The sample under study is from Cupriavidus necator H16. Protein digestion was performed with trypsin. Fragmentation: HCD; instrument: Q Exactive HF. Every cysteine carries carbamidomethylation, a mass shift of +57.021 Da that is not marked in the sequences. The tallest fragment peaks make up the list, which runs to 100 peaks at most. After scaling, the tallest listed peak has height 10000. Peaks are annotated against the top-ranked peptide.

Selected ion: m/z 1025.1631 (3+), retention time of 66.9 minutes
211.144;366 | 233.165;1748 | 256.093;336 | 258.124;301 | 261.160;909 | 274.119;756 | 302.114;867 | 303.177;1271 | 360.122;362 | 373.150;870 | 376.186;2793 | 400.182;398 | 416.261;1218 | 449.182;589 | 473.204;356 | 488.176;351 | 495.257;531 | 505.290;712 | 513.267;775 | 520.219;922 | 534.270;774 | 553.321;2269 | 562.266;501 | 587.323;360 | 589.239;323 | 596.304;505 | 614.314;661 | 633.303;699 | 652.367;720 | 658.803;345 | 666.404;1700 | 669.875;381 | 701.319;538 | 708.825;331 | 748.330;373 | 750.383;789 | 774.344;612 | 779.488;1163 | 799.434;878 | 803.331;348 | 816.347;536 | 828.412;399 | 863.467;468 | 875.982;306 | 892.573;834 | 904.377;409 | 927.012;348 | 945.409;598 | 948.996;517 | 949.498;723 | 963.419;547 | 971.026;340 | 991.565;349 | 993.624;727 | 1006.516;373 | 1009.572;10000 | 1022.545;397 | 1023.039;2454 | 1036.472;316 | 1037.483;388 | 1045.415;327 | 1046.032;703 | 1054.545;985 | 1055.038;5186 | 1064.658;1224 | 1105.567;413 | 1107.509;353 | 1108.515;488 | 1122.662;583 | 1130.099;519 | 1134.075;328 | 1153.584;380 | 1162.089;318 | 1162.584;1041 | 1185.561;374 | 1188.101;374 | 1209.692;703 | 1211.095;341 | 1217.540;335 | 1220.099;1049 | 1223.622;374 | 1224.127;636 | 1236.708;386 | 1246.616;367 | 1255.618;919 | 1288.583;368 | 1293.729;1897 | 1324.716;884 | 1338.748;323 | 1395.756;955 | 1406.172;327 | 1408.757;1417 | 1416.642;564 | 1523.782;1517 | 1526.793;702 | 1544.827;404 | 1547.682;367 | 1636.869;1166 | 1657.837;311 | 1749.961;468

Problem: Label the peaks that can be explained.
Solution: 400.182 b5, 495.257 b6-H2O, 505.290 y8^2, 513.267 b6, 553.321 y9-NH3^2, 587.323 int PLFTQ, 596.304 b7-H2O, 614.314 b7, 652.367 y5, 750.383 int PLFTQY, 799.434 y6, 828.412 b9, 991.565 y8-H2O, 1009.572 y8, 1122.662 y9, 1209.692 y10, 1217.540 b13, 1288.583 b14, 1324.716 y11, 1395.756 y12, 1416.642 b15, 1526.793 y13, 1547.682 b16, 1657.837 y14

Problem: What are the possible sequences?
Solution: GSSPALTDVM(ox)GGQAQMMADSIPLFTQYIK
Certainty: 0.99
Likely also present: IFDWADGGTPNM(ox)ILDDGGDATLLLHLGAR/3 at m/z 1024.17, with 261.160 b2, 303.177 y3, 376.186 b3, 416.261 y4, 562.266 b4, 633.303 b5, 666.404 y6, 748.330 b6, 779.488 y7, 892.573 y8, 963.419 b9, 993.624 y9, 1064.658 y10, 1236.708 y12, 1293.729 y13, 1408.757 y14, 1523.782 y15, 1636.869 y16, 1749.961 y17